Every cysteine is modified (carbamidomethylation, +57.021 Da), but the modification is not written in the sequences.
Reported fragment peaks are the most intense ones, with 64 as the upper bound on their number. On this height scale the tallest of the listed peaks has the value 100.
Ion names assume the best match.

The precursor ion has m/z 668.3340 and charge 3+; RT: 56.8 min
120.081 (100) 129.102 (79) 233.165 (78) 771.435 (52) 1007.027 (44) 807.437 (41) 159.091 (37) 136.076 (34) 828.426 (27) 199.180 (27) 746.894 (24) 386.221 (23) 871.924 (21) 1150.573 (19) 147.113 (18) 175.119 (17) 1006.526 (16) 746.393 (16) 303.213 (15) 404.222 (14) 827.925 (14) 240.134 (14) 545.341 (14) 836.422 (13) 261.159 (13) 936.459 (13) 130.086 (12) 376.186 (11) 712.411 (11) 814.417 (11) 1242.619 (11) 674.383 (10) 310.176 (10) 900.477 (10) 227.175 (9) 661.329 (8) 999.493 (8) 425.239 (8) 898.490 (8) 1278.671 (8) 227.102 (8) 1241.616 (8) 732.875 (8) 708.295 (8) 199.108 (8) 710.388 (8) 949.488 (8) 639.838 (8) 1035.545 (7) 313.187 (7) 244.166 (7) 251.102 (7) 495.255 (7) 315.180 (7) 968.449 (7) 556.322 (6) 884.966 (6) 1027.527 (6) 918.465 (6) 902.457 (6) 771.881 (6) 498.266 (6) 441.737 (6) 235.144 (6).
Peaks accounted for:
y1 +K	147.113
y2 +Y	310.176
y4 +NA	495.255
y6 +SK	710.388
y7 +P	807.437
y7++	404.222
y9 +VE	1035.545
y10 +D	1150.573
y11 +K	1278.671
y11++	639.838
y12++ +W	732.875
y14++ +DY	871.924
b2 +FI	261.159
b3 +D	376.186
b7	968.449
y1-H2O	129.102
y1-NH3	130.086
y8-H2O	918.465
a2	233.165
EP-CO internal	199.108
EP internal	227.102
PSK internal	313.187
WK internal	315.180
PSKNA internal	498.266
PSKNAY internal	661.329
imm(F)	120.081
imm(Y)	136.076
imm(W)	159.091
Ranked matches: {"FIDYWKDVEPSKNAYK": "99%"}
Modifications: none; Chemical formula: C95H135N21O27; Calculated mass: 2001.9836 Da; Error: -1.7 ppm; Intensity explained: 54%; Species: Fervidobacterium pennivorans; Precursor neutral mass: 2001.980 Da; Order not fixed by the main ion series: F1-I2, V8-E9, S11-K12, N13-A14

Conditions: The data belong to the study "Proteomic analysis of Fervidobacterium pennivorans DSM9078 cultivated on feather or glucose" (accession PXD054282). Derived from Fervidobacterium pennivorans DSM 9078. Conditions of this sample: strain: DSM 9078; genome: CP003260. The peptides result from digestion with trypsin. What were the spectra measured on? Orbitrap Exploris 480.